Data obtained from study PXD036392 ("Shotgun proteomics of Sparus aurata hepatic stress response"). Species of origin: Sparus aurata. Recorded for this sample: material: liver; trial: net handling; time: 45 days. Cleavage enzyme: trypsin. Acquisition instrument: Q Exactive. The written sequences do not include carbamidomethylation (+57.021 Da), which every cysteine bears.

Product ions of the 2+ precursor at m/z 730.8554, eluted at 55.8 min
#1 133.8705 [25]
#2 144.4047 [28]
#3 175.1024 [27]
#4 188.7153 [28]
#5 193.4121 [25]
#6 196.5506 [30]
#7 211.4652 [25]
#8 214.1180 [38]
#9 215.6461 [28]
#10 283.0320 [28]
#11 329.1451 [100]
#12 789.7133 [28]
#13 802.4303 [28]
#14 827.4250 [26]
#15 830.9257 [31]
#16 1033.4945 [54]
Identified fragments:
| m/z | ion |
|---|---|
| 802.4303 | y7 |
| 1033.4945 | y9 |
| 214.1180 | b2 |
| 329.1451 | b3 |
Candidate sequences:
  VNDVCANGEELIK	0.90
Mods: only the fixed ones; Molecular formula: C60H101N17O23S; Calculated mass: 1459.6977 Da; Precursor error: -1.0 ppm; Intensity explained: 40%; From protein: Spectrin alpha chain, non-erythrocytic 1 (SPTAN1, A0A671Y1K4); Location: 1956-1968; Organism: Sparus aurata